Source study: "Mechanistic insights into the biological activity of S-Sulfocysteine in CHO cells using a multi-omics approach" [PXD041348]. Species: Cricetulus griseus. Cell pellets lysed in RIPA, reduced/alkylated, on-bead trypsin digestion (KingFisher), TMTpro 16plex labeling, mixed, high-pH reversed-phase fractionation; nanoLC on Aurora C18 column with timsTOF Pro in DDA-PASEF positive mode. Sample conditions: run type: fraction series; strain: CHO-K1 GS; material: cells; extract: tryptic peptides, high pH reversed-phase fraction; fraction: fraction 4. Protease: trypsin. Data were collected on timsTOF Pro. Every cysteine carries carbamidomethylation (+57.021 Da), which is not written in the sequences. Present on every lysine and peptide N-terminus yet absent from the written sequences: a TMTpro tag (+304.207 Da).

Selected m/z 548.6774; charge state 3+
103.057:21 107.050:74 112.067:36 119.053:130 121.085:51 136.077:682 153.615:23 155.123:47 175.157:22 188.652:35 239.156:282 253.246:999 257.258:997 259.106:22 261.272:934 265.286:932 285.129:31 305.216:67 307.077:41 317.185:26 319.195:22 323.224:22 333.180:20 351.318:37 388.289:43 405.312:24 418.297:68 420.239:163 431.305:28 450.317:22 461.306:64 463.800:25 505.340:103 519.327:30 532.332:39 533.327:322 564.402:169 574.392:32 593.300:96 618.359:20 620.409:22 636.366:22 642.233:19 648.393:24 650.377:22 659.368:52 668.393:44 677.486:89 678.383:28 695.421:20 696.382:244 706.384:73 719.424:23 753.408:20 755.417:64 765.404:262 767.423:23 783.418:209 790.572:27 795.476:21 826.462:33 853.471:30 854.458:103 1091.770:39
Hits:
1. DLYSALIKL, 99%
Mods: only the fixed ones | Matched intensity: 31% | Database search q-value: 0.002 | Species: Cricetulus griseus | Observed mass: 1643.010 Da | Specificity: one end was not made by the enzyme | Residues the ladder does not order: K8-L9
Interpreted peaks: 136.08 [Imm-Y], 305.22 [tag ion], 420.24 [b1], 431.31 [y5 2+], 505.34 [a2], 533.33 [b2], 564.40 [y2], 668.39 [a3], 677.49 [y3], 678.38 [b3-H2O], 696.38 [b3], 765.40 [b4-H2O], 783.42 [b4], 790.57 [y4], 826.46 [a5], 854.46 [b5]